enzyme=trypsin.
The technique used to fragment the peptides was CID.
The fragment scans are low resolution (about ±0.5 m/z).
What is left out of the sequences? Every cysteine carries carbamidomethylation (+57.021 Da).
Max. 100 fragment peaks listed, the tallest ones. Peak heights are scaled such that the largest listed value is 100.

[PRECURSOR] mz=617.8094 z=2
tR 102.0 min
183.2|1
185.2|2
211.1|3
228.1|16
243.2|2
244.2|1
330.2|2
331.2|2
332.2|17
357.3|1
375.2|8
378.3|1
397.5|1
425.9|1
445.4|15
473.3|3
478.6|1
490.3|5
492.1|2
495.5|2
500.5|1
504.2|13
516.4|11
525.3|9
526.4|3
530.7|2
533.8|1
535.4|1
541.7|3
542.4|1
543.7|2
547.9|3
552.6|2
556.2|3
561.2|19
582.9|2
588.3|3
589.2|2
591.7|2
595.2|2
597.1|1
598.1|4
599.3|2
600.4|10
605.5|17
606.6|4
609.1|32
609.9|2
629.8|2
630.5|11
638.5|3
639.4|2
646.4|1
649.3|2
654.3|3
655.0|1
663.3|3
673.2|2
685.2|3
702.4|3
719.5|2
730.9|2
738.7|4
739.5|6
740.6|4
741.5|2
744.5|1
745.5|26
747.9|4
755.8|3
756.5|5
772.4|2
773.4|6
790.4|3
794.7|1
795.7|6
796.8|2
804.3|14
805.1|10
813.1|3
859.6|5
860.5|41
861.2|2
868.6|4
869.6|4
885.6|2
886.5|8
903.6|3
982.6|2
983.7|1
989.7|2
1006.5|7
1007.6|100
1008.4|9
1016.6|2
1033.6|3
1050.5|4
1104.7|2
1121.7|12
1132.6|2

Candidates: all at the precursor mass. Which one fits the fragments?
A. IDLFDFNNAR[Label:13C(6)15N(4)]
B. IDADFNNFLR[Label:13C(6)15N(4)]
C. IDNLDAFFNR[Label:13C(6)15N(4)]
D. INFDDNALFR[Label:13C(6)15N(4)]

INFDDNALFR[Label:13C(6)15N(4)], candidate D. Matches among the b and y ions: 6 for A, 9 for B, 7 for C and 19 for D.

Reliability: confident, 99%
Fragment assignments:
y2 332.2
y3 445.4
y4 516.4
y5 630.5
y6 745.5
y7 860.5
y8 1007.6
y8^2 504.2
y9 1121.7
y9^2 561.2
b2 228.1
b3 375.2
b4 490.3
b5 605.5
b7 790.4
b8 903.6
b9 1050.5
b2-17 211.1
b4-17 473.3
b5-17 588.3
b6-17 702.4
b7-18 772.4
b7-17 773.4
b8-17 886.5
b9-17 1033.6
precursor-18^2 609.1
b5 13C 606.6